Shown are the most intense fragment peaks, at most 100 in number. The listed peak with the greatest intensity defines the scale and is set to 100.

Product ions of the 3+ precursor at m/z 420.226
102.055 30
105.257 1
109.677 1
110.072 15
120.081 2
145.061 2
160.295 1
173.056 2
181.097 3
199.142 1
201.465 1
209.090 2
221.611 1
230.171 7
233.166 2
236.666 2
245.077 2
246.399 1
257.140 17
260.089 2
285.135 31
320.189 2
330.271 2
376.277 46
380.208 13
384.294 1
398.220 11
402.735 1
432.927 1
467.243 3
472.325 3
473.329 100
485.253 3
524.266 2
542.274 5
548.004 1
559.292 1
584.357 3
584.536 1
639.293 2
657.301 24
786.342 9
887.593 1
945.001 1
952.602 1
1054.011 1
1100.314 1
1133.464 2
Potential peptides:
1. HFISGDEPK(+229.16), high, 99%
Mods: a TMT 6/10/11-plex tag on K9 | Theoretical neutral mass: 1257.6556 Da | Bond coverage: 7 of 8 | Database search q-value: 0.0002 | Protein: 2',3'-cyclic-nucleotide 3'-phosphodiesterase (Cnp, P16330) | Position in protein: 224-232 | Precursor neutral mass: 1257.656 Da | Stretches of unproven order: H1-F2
Peak identities:
* 376.277 = y1
* 473.329 = y2
* 285.135 = b2
* 398.220 = b3
* 485.253 = b4
* 542.274 = b5
* 657.301 = b6
* 786.342 = b7
* 584.357 = y3-H2O
* 380.208 = b3-H2O
* 467.243 = b4-H2O
* 524.266 = b5-H2O
* 639.293 = b6-H2O
* 257.140 = a2
* 145.061 = int. SG
* 173.056 = int. GD
* 245.077 = int. DE
* 260.089 = int. SGD
* 102.055 = immonium E
* 110.072 = immonium H
* 120.081 = immonium F
* 230.171 = tag ion

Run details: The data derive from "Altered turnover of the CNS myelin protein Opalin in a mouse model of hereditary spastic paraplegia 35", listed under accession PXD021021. Sample from Mus musculus. The study asks how loss of fatty acid 2-hydroxylase (FA2H), the cause of spastic paraplegia 35, changes the protein make-up of central nervous system myelin. Brain myelin from wild-type and FA2H knockout mice aged 6, 13 and 17 months was compared by TMT-labelled quantitative proteomics. Experimental condition: material: brain myelin; mixed conditions: wild type and FA2H knockout at 6, 13 and 17 months. The peptides come from proteins digested with trypsin. The measurements were made on LTQ Orbitrap Velos. Processing: isotope clusters collapsed and converted to charge 1; other peaks left as measured.